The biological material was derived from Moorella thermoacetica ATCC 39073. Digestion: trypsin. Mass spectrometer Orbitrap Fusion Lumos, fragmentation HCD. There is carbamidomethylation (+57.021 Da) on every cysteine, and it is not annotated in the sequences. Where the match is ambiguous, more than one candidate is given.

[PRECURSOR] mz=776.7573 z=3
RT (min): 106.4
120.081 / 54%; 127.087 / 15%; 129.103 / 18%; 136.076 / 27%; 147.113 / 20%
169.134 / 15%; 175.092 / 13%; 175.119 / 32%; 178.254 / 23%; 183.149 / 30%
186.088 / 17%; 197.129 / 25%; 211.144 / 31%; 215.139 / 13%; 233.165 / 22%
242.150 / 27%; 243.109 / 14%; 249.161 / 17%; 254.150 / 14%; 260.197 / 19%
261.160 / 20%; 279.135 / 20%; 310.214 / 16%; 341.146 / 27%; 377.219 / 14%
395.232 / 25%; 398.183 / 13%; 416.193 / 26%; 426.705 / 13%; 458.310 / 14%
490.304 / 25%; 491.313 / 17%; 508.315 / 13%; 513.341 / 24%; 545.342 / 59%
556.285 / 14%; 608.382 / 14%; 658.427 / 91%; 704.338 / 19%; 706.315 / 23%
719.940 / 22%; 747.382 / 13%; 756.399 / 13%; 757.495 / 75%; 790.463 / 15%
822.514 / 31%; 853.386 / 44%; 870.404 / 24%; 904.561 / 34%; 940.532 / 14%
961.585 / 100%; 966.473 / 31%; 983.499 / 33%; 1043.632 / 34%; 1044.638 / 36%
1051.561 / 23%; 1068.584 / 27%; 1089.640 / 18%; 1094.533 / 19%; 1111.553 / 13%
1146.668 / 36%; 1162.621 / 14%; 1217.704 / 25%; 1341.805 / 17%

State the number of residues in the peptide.
Number of residues: 21.

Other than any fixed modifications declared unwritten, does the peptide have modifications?
No, none.

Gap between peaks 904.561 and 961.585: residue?
The distance between the peaks is 57.024, which fits the residue mass of glycine (G), 57.021.

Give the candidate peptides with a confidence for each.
{"QNLTHEFIQAGQGFVISVLAR": "99%"}

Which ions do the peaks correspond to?
120.081 Imm-F, 175.119 y1, 186.088 internal GQ, 197.129 internal LT-H2O, 215.139 internal LT, 233.165 internal FI-CO, 242.150 internal IQ, 243.109 b2, 261.160 internal FI, 426.705 b7-H2O^2, 458.310 y4, 545.342 y5, 556.285 b9^2, 658.427 y6, 704.338 b13-NH3^2, 706.315 b6-NH3, 757.495 y7, 853.386 b7-NH3, 904.561 y8, 961.585 y9, 966.473 b8-NH3, 983.499 b8, 1089.640 y10, 1094.533 b9-NH3, 1111.553 b9, 1146.668 y11, 1217.704 y12

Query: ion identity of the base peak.
m/z 961.585 is labelled y9, which refers to the last 9 residues (GFVISVLAR), charge 1+.

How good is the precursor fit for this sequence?
Taking 776.7535 as the calculated m/z, the error equals +4.9 ppm.